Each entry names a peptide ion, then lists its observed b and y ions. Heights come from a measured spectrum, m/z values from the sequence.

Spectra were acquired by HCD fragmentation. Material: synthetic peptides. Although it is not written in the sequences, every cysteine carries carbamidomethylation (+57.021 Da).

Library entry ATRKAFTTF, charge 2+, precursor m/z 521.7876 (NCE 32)
166.086	809	y(1)
173.092	65	b(2)
267.134	999	y(2)
329.193	162	b(3)
338.200	75	b(6)^2
388.724	260	b(7)^2
439.248	341	b(8)^2
457.288	130	b(4)
528.325	233	b(5)
675.394	656	b(6)
776.441	587	b(7)
877.489	167	b(8)

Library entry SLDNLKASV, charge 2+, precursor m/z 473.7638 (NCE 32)
118.086	588	y(1)
201.123	876	b(2)
205.118	325	y(2)
316.150	171	b(3)
404.250	647	y(4)
430.193	58	b(4)
517.334	240	y(5)
631.377	271	y(6)
742.409	127	b(7)
746.404	999	y(7)
829.441	116	b(8)

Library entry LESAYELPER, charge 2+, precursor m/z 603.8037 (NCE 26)
175.119	276	y(1)
243.134	927	b(2)
304.162	56	y(2)
330.166	174	b(3)
401.214	471	y(3)
403.706	87	y(6)^2
514.298	307	y(4)
547.262	136	y(9)^2
564.266	132	b(5)
643.341	473	y(5)
806.393	595	b(7)
806.404	595	y(6)
877.441	219	y(7)
964.473	999	y(8)
1093.516	144	y(9)

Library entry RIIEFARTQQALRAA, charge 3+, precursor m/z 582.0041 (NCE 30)
161.092	122	y(2)
317.193	29	y(3)
383.277	20	b(3)
430.277	35	y(4)
443.767	149	b(7)^2
494.290	32	b(8)^2
501.314	123	y(5)
512.319	209	b(4)
543.312	82	y(10)^2
558.320	999	b(9)^2
616.847	390	y(11)^2
622.349	96	b(10)^2
629.373	105	y(6)
657.867	126	b(11)^2
659.388	77	b(5)
681.368	72	y(12)^2
714.410	237	b(12)^2
730.425	62	b(6)
737.910	191	y(13)^2
757.432	66	y(7)
794.452	293	y(14)^2
858.479	108	y(8)

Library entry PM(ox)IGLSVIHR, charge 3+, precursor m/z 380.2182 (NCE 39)
156.593	139	y(2)^2
175.119	999	y(1)
213.135	76	y(3)^2
245.095	840	b(2)
262.669	22	y(4)^2
312.178	896	y(2)
358.180	213	b(3)
391.238	14	y(7)^2
415.201	369	b(4)
425.262	964	y(3)
524.330	237	y(4)
528.285	78	b(5)
611.362	291	y(5)
615.317	43	b(6)
724.446	32	y(6)
781.468	184	y(7)
894.552	15	y(8)

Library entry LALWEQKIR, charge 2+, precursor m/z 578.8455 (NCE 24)
175.119	106	y(1)
185.128	247	b(2)
288.203	64	y(2)
298.213	150	b(3)
416.298	58	y(3)
430.243	269	y(6)^2
484.292	62	b(4)
486.785	999	y(7)^2
522.303	378	y(8)^2
544.357	186	y(4)
613.334	47	b(5)
673.399	352	y(5)
741.393	21	b(6)
859.478	478	y(6)
869.488	24	b(7)
972.562	210	y(7)
982.572	73	b(8)
1043.600	34	y(8)

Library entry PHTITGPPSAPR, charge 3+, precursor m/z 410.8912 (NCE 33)
175.119	47	y(1)
235.119	139	b(2)
264.150	59	y(5)^2
272.172	42	y(2)
275.653	5	b(5)^2
304.164	23	b(6)^2
312.677	93	y(6)^2
336.167	36	b(3)
343.209	38	y(3)
352.690	12	b(7)^2
430.241	180	y(4)
449.251	18	b(4)
527.294	999	y(5)
607.320	201	b(6)
624.346	22	y(6)
681.368	19	y(7)
704.373	6	b(7)
782.416	5	y(8)

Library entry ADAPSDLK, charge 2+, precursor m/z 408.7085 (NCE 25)
147.113	44	y(1)
187.071	496	b(2)
258.108	151	b(3)
260.197	189	y(2)
280.158	226	y(5)^2
315.676	197	y(6)^2
373.190	3	y(7)^2
375.224	29	y(3)
462.256	172	y(4)
559.309	999	y(5)
630.346	693	y(6)
745.373	264	y(7)